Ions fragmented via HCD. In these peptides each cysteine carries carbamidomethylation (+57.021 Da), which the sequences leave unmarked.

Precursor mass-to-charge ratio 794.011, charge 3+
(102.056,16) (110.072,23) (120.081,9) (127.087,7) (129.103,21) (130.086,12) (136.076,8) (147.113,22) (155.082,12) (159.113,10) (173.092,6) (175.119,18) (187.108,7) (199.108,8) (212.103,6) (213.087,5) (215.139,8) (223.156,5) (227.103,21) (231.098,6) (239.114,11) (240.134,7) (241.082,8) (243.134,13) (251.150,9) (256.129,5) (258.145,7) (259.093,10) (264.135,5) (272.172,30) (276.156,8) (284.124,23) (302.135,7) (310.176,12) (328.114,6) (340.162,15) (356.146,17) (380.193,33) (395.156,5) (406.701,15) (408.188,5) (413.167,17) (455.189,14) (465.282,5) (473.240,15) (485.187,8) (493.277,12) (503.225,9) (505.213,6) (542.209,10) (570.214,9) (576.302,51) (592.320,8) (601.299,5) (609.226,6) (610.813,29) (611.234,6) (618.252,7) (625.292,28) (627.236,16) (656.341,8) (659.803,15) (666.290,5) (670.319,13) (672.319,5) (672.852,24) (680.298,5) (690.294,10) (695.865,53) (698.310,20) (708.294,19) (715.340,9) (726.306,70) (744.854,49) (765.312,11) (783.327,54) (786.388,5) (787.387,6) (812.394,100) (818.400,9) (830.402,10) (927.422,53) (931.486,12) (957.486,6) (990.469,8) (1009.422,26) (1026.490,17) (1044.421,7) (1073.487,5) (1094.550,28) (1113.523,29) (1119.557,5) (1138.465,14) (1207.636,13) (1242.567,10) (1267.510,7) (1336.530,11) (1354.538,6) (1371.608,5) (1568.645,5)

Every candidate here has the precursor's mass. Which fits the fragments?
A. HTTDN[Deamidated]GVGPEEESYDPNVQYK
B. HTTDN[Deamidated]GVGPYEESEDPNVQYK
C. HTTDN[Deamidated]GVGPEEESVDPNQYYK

Final answer: C, HTTDN[Deamidated]GVGPEEESVDPNQYYK. Ion matches (b and y): 18 for A, 9 for B and 25 for C.

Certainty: almost certain, 99%
Fragment assignments:
y6 812.39
b7 726.31
b8 783.33
y7 927.42
y9 1113.52
b10 1009.42
imm(H) 110.07
int. GPE 284.12
y1 147.11
y1-H2O 129.10
int. PE 227.10
y5-NH3 698.31
b7-H2O 708.29
y8 1026.49
int. GPEE 413.17
int. PEE 356.15
b6 627.24
imm(E) 102.06
y6++ 406.70
b3 340.16
y3 473.24
b11 1138.47
b4 455.19
y2 310.18
y1-NH3 130.09
int. GP 155.08
b8-H2O 765.31
b2 239.11
b13-H2O 1336.53
int. EE 259.09
int. SV-CO 159.11
y10 1242.57
b5 570.21
int. PNQY 503.23
y5 715.34
imm(Y) 136.08
int. PEEE 485.19
int. PE-CO 199.11
int. EE-H2O 241.08
b12 1267.51
int. SVD 302.14
int. GP-CO 127.09
int. SV 187.11
b6-H2O 609.23
b13 1354.54
int. PN 212.10
int. EE-CO 231.10
b10++ 505.21
y4 601.30
int. PNQYY 666.29
y11 1371.61
int. DP 213.09
b15 1568.65